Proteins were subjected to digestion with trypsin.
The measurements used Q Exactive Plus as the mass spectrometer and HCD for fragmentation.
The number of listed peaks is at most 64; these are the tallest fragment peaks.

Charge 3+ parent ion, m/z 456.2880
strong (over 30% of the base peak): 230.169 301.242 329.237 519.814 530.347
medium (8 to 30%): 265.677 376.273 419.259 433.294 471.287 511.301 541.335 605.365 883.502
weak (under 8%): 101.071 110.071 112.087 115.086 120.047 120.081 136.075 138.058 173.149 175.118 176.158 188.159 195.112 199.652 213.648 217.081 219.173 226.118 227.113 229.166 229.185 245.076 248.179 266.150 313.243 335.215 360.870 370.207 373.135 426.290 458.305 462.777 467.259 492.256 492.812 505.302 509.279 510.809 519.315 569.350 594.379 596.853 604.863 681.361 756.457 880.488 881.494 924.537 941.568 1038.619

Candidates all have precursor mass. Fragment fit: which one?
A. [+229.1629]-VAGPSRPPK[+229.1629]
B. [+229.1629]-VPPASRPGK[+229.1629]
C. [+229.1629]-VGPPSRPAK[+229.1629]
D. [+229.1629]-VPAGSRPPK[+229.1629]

B

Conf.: 99%
Fragment ions: 112.087 immonium R-NH3; 195.112 int. PP; 230.169 cleaved tag; 265.677 y3²⁺; 266.150 int. PPA; 301.242 a1; 329.237 b1; 335.215 y4-NH3²⁺; 376.273 y1; 419.259 b6²⁺; 426.290 b2; 433.294 y2; 462.777 y7-NH3²⁺; 471.287 y7²⁺; 509.279 int. PPASR; 510.809 y8-H2O²⁺; 511.301 y8-NH3²⁺; 519.814 y8²⁺; 530.347 y3; 594.379 b4; 756.457 y5-NH3; 924.537 y7-NH3; 941.568 y7; 1038.619 y8